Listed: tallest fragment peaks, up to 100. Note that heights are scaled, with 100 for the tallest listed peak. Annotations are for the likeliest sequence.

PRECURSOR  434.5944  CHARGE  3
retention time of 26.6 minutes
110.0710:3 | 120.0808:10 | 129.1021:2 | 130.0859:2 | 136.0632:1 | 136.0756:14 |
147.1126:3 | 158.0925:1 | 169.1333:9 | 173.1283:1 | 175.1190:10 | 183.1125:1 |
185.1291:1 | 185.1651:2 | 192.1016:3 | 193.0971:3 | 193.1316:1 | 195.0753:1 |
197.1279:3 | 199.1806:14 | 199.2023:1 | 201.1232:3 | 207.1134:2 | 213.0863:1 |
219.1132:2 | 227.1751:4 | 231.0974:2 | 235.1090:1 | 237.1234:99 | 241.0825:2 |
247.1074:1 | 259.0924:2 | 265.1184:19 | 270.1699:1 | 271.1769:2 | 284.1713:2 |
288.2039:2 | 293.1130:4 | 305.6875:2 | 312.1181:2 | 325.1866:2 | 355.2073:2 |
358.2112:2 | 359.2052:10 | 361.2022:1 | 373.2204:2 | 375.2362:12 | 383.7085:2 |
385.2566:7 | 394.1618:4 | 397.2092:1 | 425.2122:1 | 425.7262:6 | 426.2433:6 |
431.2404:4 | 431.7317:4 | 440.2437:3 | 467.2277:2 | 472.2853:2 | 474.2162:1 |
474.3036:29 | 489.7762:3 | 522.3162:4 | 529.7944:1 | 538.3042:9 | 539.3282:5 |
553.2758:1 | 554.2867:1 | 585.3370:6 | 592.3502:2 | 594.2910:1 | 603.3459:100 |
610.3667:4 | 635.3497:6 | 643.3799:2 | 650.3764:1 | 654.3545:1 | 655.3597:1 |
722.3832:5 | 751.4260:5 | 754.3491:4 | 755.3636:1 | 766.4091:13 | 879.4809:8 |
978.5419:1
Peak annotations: [(175.1190, "y1 +R"), (288.2039, "y2 +I"), (385.2566, "y3 +P"), (193.1316, "y3 2+"), (522.3162, "y4 +H"), (650.3764, "y5 +Q"), (751.4260, "y6 +T"), (879.4809, "y7 +Q"), (440.2437, "y7 2+"), (978.5419, "y8 +V"), (489.7762, "y8 2+"), (538.3042, "y9 2+ +P"), (359.2052, "y9 3+"), (227.1751, "b2 +LI"), (158.0925, "y1-NH3"), (271.1769, "y2-NH3"), (431.2404, "y7-H2O 2+"), (431.7317, "y7-NH3 2+"), (529.7944, "y9-NH3 2+"), (199.1806, "a2"), (110.0710, "imm. H")]
Peptide candidates:
#1 LIPVQTQHPIR (99%)
PTMs: none | Mass error: -0.1 ppm | Explained intensity: 18% | Backbone bonds with an ion: 9 of 10 | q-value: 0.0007 | Peptide ends: one end was not made by the enzyme | Stretches of unproven order: none

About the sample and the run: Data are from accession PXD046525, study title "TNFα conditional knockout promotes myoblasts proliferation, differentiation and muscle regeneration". The material is from Mus musculus. The digestion used trypsin. MS2 spectra: HCD, acquired on Orbitrap Exploris 480.